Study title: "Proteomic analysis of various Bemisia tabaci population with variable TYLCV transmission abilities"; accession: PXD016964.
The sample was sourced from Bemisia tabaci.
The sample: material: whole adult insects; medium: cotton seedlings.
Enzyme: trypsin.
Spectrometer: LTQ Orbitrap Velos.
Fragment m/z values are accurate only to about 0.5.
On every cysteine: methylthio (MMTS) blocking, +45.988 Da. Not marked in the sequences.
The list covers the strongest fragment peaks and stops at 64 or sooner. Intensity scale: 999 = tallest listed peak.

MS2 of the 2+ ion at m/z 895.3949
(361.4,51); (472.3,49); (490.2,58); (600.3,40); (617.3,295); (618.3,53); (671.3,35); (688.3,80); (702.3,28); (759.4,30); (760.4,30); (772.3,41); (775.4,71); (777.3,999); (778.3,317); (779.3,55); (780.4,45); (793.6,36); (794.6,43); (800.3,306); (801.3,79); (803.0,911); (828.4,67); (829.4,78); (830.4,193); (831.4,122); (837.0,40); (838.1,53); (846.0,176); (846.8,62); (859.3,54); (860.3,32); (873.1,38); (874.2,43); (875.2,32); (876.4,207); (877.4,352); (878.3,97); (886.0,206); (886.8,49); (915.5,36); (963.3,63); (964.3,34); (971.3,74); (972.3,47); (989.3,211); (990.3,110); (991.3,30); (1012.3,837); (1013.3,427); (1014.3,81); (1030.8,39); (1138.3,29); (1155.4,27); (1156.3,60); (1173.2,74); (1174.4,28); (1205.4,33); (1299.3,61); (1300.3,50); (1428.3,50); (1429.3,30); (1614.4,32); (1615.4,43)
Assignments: y5 (617.3), y6 +A (688.3), y7 +S (775.4), y8 +T (876.4), y15++ (803.0), y5-NH3 (600.3), y8-NH3 (859.3), y5 isotope (618.3), y8-NH3 isotope (860.3)
Rank 1: NAPSSQNQSTSAPEESR
Reliability: very likely, 90%
Other possibilities: GREEQAEPDGTEEGER selected as M+1, long shot, 5%
More than one sequence is compatible with the scan.
Mods: none
Molecular formula: C69H112N24O32
Theoretical neutral mass: 1788.7874 Da
Intensity explained: 22%
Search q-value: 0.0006
Taxon: Bemisia tabaci